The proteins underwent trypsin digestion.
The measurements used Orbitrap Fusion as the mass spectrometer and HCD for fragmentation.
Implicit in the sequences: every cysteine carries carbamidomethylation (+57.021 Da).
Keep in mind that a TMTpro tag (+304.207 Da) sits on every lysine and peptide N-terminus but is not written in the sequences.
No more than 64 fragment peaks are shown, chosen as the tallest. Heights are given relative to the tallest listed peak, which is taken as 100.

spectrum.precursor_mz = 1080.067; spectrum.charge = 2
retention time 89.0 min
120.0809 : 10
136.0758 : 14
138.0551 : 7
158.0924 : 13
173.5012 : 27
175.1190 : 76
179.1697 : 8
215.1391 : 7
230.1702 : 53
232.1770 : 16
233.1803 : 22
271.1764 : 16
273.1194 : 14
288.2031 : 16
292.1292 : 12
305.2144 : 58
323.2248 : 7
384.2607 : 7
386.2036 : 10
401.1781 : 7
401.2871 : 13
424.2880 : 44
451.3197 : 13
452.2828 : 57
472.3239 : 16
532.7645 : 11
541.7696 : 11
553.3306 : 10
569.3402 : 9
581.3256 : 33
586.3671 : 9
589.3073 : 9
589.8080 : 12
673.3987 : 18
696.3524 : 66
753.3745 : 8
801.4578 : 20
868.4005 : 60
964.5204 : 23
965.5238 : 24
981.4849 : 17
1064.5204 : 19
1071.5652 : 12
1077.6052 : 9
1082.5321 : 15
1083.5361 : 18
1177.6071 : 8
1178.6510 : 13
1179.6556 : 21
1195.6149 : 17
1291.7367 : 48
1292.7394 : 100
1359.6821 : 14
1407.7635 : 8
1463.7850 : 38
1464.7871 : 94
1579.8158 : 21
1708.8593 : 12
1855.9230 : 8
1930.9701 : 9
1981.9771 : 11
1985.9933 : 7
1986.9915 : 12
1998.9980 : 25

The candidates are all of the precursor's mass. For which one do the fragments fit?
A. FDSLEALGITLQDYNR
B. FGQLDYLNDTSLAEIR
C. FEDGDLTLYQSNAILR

C: FEDGDLTLYQSNAILR. The matched b and y ions number 2 for A, 3 for B and 20 for C.

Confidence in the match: firm, 99%
Matched peaks:
F immonium 120.0809
Y immonium 136.0758
y1-NH3+ 158.0924
y1+ 175.1190
internal LT 215.1391
y2-NH3+ 271.1764
internal SNA 273.1194
y2+ 288.2031
internal YQ 292.1292
whole tag 305.2144
y3-NH3+ 384.2607
internal SNAI 386.2036
internal QSNA 401.1781
y3+ 401.2871
a1+ 424.2880
b1+ 452.2828
y4+ 472.3239
a2+ 553.3306
y5-NH3+ 569.3402
b2+ 581.3256
y5+ 586.3671
y6+ 673.3987
b3+ 696.3524
b4+ 753.3745
y7+ 801.4578
b5+ 868.4005
y8+ 964.5204
y8+ 13C 965.5238
b6+ 981.4849
b7-H2O+ 1064.5204
p-NH3++ 1071.5652
y9+ 1077.6052
b7+ 1082.5321
b7+ 13C 1083.5361
b8-H2O+ 1177.6071
y10+ 1178.6510
b8+ 1195.6149
y11+ 1291.7367
y13+ 1463.7850